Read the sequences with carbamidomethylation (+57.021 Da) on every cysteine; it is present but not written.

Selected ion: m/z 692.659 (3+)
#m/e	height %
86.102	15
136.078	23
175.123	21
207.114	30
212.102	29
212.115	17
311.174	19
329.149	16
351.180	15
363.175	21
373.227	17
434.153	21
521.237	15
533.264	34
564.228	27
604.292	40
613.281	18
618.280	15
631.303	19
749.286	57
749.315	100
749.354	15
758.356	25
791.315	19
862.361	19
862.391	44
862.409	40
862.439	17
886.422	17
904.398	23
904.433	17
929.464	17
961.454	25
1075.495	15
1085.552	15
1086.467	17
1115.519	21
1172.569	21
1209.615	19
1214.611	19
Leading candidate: ATGQCLCLPNVIGQNCDR [probable, 90%]
Chemical formula: C82H138N28O29S3 | Theoretical neutral mass: 2074.9347 Da | Bond coverage: 7 of 17 | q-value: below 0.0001 | Precursor neutral mass: 2074.955 Da
Annotated peaks: 749.286 y6 | 862.391 y7 | 212.102 b3-H2O | 564.228 y4 | 961.454 y8 | 904.398 b8 | 434.153 int CLC | 1115.519 b10 | 1172.569 y10 | 791.315 b7 | 311.174 int PNV | 613.281 b6-H2O | 1075.495 y9

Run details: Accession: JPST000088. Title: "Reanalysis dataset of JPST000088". Sample from Homo sapiens. Proteins were digested with trypsin. What were the spectra measured on? TripleTOF 5600.